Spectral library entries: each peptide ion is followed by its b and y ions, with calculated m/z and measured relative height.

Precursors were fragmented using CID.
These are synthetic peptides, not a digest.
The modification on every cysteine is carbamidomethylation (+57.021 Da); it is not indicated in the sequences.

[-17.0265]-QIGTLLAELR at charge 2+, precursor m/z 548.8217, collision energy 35
175.1190 50 y1
288.2030 240 y2
383.1925 270 b4
408.2529 20 y7^2
417.2456 450 y3
436.7636 60 y8^2
488.2827 999 y4
496.2766 519 b5
601.3668 819 y5
609.3607 779 b6
680.3978 410 b7
714.4509 410 y6
809.4404 200 b8
922.5244 100 b9

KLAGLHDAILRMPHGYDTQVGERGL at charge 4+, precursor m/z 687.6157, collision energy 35
242.1863 10 b2
345.2245 30 y3
368.2110 30 b7^2
403.7296 20 b8^2
460.2716 20 b9^2
472.9430 20 b13^3
474.2671 40 y4
516.8137 10 b10^2
518.6293 70 b14^3
531.2885 480 y5
537.6364 90 b15^3
569.2804 30 y10^2
572.6143 40 y15^3
591.9909 80 b16^3
594.8642 20 b11^2
597.7911 20 y11^2
620.3879 20 b6
630.3569 649 y6
648.0036 40 y17^3
660.3845 60 b12^2
664.0157 160 b18^3
666.3206 130 y12^2
671.6827 180 y18^3
706.7020 390 b19^3
710.0250 30 y19^3
714.8469 40 y13^2
735.4148 100 b7
739.7247 290 b20^3
755.7113 100 y20^3
758.4155 110 y7
777.4403 200 b14^2
780.3672 20 y14^2
793.4060 20 y21^3
801.7461 20 b22^3
805.9510 30 b15^2
806.4519 70 b8
812.4131 100 y22^3
836.0922 749 y23^3
853.7798 10 b23^3
858.4177 20 y15^2
859.4632 160 y8
872.7870 120 b24^3
873.7869 999 y24^3
887.4827 20 b16^2
914.9598 70 y16^2
944.9962 70 b17^2
971.5018 40 y17^2
974.4902 100 y9
995.5200 70 b18^2
1007.0204 70 y18^2
1059.5493 90 b19^2
1064.5338 40 y19^2
1133.0632 10 y20^2
1137.5535 20 y10
1194.5750 50 y11

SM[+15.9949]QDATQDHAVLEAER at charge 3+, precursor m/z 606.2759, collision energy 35
235.0747 90 b2
363.1333 20 b3
375.1987 30 y3
462.7485 40 y8^2
478.1602 40 b4
504.2412 40 y4
515.6984 10 b9^2
520.2620 40 y9^2
549.1973 20 b5
551.2169 40 b10^2
584.2913 190 y10^2
617.3253 70 y5
634.8151 90 y11^2
670.3337 240 y12^2
716.3937 50 y6
721.8145 10 b13^2
727.8472 380 y13^2
787.4308 30 y7
791.8764 999 y14^2
924.4897 20 y8

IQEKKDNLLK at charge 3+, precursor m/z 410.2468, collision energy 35
130.6021 57 y2^2
147.1128 114 y1
242.1499 250 b2
260.1969 34 y2
301.6790 11 y5^2
314.1949 57 b5^2
365.7265 57 y6^2
371.1925 216 b3
373.2809 34 y3
428.7298 23 b7^2
429.7740 307 y7^2
485.2718 999 b8^2
487.3239 114 y4
494.2953 477 y8^2
499.2875 57 b4
541.8138 272 b9^2
558.3246 272 y9^2
602.3508 91 y5
730.4457 57 y6
969.5364 11 b8

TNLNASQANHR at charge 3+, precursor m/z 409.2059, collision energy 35
175.1190 10 y1
216.0979 250 b2
249.1326 10 y4^2
312.1779 30 y2
313.1619 30 y5^2
329.1819 60 b3
356.6779 260 y6^2
392.1964 619 y7^2
426.2208 120 y3
443.2249 20 b4
449.2179 360 y8^2
497.2579 110 y4
505.7599 999 y9^2
514.2620 30 b5
526.2494 30 b10^2
562.7814 110 y10^2

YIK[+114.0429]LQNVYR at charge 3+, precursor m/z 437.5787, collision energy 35
175.1190 40 y1
276.1505 20 y4^2
277.1547 160 b2
316.6920 50 b4^2
338.1823 390 y2
340.1797 50 y5^2
380.7213 160 b5^2
396.7218 70 y6^2
487.2769 170 b7^2
517.7907 999 y7^2
519.2925 40 b3
551.2936 320 y4
574.3328 50 y8^2
632.3766 30 b4
679.3522 30 y5
760.4352 30 b5

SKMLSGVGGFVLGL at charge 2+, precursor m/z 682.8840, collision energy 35
302.2074 230 y3
347.1747 40 b3
352.1940 10 b7^2
401.2758 80 y4
409.2155 20 b9^2
460.2588 160 b4
482.7497 90 b10^2
532.2839 320 b11^2
547.2908 350 b5
548.3442 170 y5
588.8259 519 b12^2
604.3123 150 b6
605.3657 110 y6
617.3367 769 b13^2
639.3679 470 y13^2
662.3872 809 y7
703.3807 999 b7
760.4022 170 b8
761.4556 210 y8
817.4236 140 b9
818.4771 380 y9
905.5091 290 y10
964.4921 280 b10
1018.5931 70 y11
1063.5604 849 b11
1176.6445 170 b12
1233.6660 30 b13

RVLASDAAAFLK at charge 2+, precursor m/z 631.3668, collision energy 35
260.1969 190 y2
357.2007 70 b7^2
369.2609 30 b3
392.7192 210 b8^2
407.2653 210 y3
411.7214 20 y8^2
428.2378 210 b9^2
440.2980 30 b4
478.3024 110 y4
501.7720 100 b10^2
527.3300 20 b5
549.3395 80 y5
558.3140 30 b11^2
620.3766 549 y6
642.3569 599 b6
713.3940 120 b7
735.4036 20 y7
784.4312 300 b8
822.4356 20 y8
855.4683 999 b9
893.4727 50 y9
1002.5367 959 b10
1006.5568 40 y10
1105.6252 60 y11
1115.6207 589 b11

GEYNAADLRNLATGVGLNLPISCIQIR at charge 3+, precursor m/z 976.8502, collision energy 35
416.2616 40 y3
493.7762 60 y8^2
529.3456 30 y4
550.3182 20 y9^2
689.3763 60 y5
692.3925 30 y12^2
695.3415 10 b13^2
721.2787 30 b7
723.8522 20 b14^2
741.9267 30 y13^2
770.4374 30 y14^2
773.3864 100 b15^2
776.4083 180 y6
801.8972 60 b16^2
820.9612 50 y15^2
834.3629 20 b8
856.4798 30 y16^2
858.4392 140 b17^2
889.4924 40 y7
913.0219 20 y17^2
915.4607 220 b18^2
970.0433 10 y18^2
986.5452 999 y8
990.4639 30 b9
1020.5291 20 b20^2
1077.0712 130 b21^2
1099.6293 160 y9
1104.5068 90 b10
1120.5872 50 b22^2
1162.1494 20 y21^2
1197.6680 60 y22^2
1200.6024 40 b23^2
1213.6721 160 y10
1217.5909 50 b11
1257.1445 90 b24^2
1288.6281 90 b12
1321.1738 70 b25^2
1326.7562 20 y11
1371.7396 10 y25^2
1377.7158 110 b26^2
1383.7777 110 y12
1389.6757 50 b13
1446.6971 10 b14
1545.7656 150 b15
1602.7871 20 b16
1715.8711 10 b17
1942.9982 20 b19

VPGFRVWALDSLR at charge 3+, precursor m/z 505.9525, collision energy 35
375.2350 67 y3
457.2558 33 b8^2
490.2620 67 y4
571.3113 33 b10^2
603.3461 67 y5
631.8538 33 y10^2
660.3646 999 y11^2
674.3832 33 y6
708.8909 932 y12^2

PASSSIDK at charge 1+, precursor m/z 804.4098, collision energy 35
256.1292 70 b3
262.1397 30 y2
343.1612 50 b4
375.2238 70 y3
430.1932 110 b5
462.2558 150 y4
543.2773 130 b6
549.2878 150 y5
636.3199 370 y6
658.3043 999 b7
707.3570 70 y7

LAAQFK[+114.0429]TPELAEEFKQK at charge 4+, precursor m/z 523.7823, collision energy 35
185.1284 50 b2
256.1656 10 b3
275.1714 10 y2
275.6710 10 y4^2
340.1923 10 y5^2
384.2242 30 b4
387.2189 20 b6^2
406.8837 310 y10^3
437.7427 30 b7^2
440.5662 90 y11^3
486.2691 20 b8^2
496.7742 40 y8^2
531.2925 30 b5
550.3348 10 y4
561.2955 20 y9^2
570.3017 160 y13^3
607.3324 130 b10^2
609.8219 809 y10^2
612.9879 40 y14^3
636.6669 999 y15^3
660.3457 719 y11^2
679.3774 10 y5
773.4304 20 b6
781.4147 10 y12^2
845.4278 10 b14^2
854.9489 30 y13^2
874.4781 40 b7